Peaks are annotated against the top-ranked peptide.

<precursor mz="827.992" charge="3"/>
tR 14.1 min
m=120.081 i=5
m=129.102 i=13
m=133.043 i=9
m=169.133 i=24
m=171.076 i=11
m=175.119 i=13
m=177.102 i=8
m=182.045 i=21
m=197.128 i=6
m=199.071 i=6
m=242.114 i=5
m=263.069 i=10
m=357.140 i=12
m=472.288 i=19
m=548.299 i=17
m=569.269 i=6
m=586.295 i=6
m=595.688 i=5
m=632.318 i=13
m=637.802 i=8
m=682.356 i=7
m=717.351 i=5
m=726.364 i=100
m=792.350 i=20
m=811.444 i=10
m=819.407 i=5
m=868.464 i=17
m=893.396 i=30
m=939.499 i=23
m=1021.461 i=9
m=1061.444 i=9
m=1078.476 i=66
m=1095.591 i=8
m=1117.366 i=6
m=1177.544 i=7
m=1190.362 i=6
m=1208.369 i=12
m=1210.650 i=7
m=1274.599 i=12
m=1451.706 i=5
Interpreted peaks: 133.043: Imm-C(cam), 169.133: internal-PV-CO, 175.119: y1+, 197.128: internal-PV, 199.071: b2-CH4SO+, 263.069: b2+, 472.288: y4+, 595.688: b10-H2O++, 632.318: y5+, 637.802: y11++, 792.350: y6+, 893.396: y7+, 1021.461: y8+, 1061.444: y9-NH3+, 1078.476: y9+, 1177.544: y10+, 1190.362: b10-H2O+, 1208.369: b10+, 1274.599: y11+
Likeliest peptide: DM(ox)GC(cam)DQHTSC(cam)PVGQTC(cam)C(cam)PSLR
Confidence in the match: confident, 99%
Chemical formula: C94H152N32O37S5
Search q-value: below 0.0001
Measured neutral mass: 2480.954 Da
Order not fixed by the main ion series: D1-M2, G3-C10, P18-L20

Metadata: Cleaved with trypsin. Data were collected on Orbitrap Exploris 480.